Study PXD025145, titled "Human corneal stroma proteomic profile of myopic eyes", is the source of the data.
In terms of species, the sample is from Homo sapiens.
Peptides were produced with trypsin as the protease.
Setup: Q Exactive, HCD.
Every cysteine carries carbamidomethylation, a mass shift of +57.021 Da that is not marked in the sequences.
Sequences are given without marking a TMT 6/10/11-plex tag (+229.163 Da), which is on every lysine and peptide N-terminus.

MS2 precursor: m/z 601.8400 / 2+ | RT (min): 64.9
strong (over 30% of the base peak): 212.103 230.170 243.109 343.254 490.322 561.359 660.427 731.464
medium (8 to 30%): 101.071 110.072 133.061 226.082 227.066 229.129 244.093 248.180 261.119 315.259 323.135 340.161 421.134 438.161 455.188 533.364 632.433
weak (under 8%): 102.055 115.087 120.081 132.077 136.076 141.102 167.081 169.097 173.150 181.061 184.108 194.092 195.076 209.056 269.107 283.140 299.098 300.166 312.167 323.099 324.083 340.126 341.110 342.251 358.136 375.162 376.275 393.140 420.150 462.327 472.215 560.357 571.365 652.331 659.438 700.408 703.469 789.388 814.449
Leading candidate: LFAVAPNQN (prob. 99%)
Formula: C52[13C]4H88N13[15N]O15 | Monoisotopic mass: 1201.6658 Da | Explained intensity: 74% | Cleavages seen: 8 of 8 | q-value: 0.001 | Protein: Collagen alpha-2(VI) chain (COL6A2, P12110) | Location: 187-195 | Protein's organism: Homo sapiens
Ions assigned: 561.359: b3 | 660.427: b4 | 490.322: b2 | 212.103: int(PN) | 343.254: b1 | 243.109: y2-H2O | 731.464: b5 | 230.170: whole tag | 315.259: a1 | 340.161: int(PNQ) | 244.093: y2-NH3 | 533.364: a3 | 632.433: a4 | 133.061: y1 | 101.071: imm(Q) | 261.119: y2 | 455.188: y4-NH3 | 184.108: int(PN-CO) | 358.136: y3-NH3 | 462.327: a2 | 472.215: y4 | 703.469: a5 | 120.081: imm(F) | 141.102: int(AP-CO) | 169.097: int(AP) | 375.162: y3 | 283.140: int(APN)